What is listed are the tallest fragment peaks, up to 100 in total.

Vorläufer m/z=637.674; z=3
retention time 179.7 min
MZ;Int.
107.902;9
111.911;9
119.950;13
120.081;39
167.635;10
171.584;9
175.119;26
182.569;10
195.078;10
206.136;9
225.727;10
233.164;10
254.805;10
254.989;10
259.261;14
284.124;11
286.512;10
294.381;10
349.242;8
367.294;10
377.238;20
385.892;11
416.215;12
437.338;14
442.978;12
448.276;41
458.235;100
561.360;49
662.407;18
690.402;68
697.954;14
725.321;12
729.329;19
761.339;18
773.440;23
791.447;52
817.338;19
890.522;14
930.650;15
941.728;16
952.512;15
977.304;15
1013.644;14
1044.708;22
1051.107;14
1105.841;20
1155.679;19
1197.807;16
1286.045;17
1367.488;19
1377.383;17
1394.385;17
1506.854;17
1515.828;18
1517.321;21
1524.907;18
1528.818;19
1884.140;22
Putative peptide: (+229.16)-FALETVLFSTDPADR
Confidence in the match: firm
Runners-up: -
Modified residues: a TMT 6/10/11-plex tag on the N-terminus; Formula: C84[13C]4H136N19[15N]O27; Intensity explained: 44%; Protein: Lysosomal protein NCU-G1 (MGAL_10B065666, A0A8B6FR73); Residues: 237-251; Observed mass: 1910.000 Da; Order taken from the database: L7-F8, S9-D11, P12-D14
Fragment matches:
120.081 → imm(F)
175.119 → y1
284.124 → internal DPA
349.242 → a1
377.238 → b1
448.276 → b2
458.235 → y4
561.360 → b3
662.407 → a4
690.402 → b4
761.339 → y7
773.440 → b5-H2O
791.447 → b5
890.522 → b6

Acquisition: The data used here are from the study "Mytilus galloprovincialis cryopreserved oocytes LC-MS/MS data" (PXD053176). Source organism: Mytilus galloprovincialis. Digestion: trypsin. Note that the instrument was LTQ Orbitrap Elite.